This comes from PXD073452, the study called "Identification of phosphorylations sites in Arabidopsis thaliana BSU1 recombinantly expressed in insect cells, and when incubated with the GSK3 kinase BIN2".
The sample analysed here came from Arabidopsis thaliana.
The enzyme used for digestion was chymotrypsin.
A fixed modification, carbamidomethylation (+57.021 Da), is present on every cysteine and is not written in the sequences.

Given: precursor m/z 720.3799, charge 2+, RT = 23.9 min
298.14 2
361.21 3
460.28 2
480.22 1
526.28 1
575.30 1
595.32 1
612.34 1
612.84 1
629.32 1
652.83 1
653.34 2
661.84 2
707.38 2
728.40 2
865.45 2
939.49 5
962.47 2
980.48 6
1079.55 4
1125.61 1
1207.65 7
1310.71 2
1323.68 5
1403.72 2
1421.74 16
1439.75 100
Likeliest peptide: ESVGKGAVHDVKDV
Match confidence: 99%
Modifications: none
Calculated monoisotopic mass: 1438.7416 Da
Backbone bonds with an ion: 10 of 13
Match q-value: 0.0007
Species: Homo sapiens
Measured neutral mass: 1438.745 Da
Matched peaks: 298.14: b3-18, 361.21: y3, 460.28: y4, 575.30: y5, 595.32: b12-18^2, 612.34: y12^2, 612.84: y12^2 iso1, 629.32: b7, 652.83: b13-18^2, 661.84: b13^2, 728.40: b8, 865.45: b9, 939.49: y9, 962.47: b10-18, 980.48: b10, 1079.55: b11, 1207.65: b12, 1310.71: y13, 1439.75: p